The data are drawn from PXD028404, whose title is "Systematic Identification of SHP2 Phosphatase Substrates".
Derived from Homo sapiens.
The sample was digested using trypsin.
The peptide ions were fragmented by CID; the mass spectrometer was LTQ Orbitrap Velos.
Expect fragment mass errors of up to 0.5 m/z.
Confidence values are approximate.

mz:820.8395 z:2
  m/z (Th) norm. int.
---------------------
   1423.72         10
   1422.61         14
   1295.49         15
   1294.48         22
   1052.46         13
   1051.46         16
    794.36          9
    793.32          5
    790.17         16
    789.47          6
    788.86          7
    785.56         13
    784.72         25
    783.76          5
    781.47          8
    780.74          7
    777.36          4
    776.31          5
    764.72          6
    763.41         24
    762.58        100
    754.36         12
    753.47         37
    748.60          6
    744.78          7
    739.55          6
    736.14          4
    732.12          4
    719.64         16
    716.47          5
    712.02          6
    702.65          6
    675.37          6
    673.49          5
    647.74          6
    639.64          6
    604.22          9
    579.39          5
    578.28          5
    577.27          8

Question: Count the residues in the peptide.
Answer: The peptide is 13 residues long.

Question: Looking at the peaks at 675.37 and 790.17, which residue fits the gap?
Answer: Gap: 114.80 | Match: aspartate (D) | Residue mass: 115.03

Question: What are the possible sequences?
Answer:
1. [-17.0265]-QNHLQADNFY[+79.9663]QTV (99%)

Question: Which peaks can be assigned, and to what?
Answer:
- 762.58: b12++
- 753.47: b12-H2O++
- 1294.48: b10
- 1051.46: b9
- 790.17: b7
- 1295.49: b10 iso1
- 1422.61: b11
- 1052.46: b9 iso1
- 1423.72: b11 iso1
- 604.22: b5
- 675.37: b6

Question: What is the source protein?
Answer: Cysteine-rich motor neuron 1 protein (CRIM1, Q9NZV1), residues 1024 to 1036.

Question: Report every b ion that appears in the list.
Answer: b5, b6, b7, b9, b10, b11 and b12.

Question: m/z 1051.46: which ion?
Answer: What appears at m/z 1051.46 is b9, namely the first 9 residues (QNHLQADNF), charge 1+.

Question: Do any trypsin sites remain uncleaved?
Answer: None.